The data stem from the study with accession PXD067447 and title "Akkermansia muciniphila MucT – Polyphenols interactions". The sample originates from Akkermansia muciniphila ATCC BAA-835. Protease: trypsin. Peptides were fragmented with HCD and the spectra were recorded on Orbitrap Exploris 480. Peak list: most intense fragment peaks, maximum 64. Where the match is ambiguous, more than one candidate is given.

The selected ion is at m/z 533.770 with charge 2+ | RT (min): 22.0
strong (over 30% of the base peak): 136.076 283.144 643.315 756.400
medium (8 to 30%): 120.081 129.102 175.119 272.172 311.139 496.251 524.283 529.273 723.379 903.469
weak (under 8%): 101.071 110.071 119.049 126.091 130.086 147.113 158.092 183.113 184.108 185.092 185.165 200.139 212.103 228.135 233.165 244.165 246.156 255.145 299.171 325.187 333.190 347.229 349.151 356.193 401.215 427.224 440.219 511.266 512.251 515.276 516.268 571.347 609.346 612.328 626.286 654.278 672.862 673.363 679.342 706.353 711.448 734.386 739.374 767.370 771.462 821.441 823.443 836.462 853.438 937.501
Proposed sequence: YFLNQEPR
Assignment confidence: near certain
Molecular formula: C49H71N13O14
Bonds covered: 7 of 7
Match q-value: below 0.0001
Precursor neutral mass: 1065.525 Da
Order not shown by the fragments: none
Matched peaks: 175.119: y1 | 272.172: y2 | 401.215: y3 | 529.273: y4 | 643.315: y5 | 756.400: y6 | 903.469: y7 | 311.139: b2 | 158.092: y1-NH3 | 255.145: y2-NH3 | 511.266: y4-H2O | 512.251: y4-NH3 | 626.286: y5-NH3 | 739.374: y6-NH3 | 283.144: a2 | 200.139: internal LN-CO | 228.135: internal LN | 356.193: internal LNQ | 101.071: Q immonium | 120.081: F immonium | 136.076: Y immonium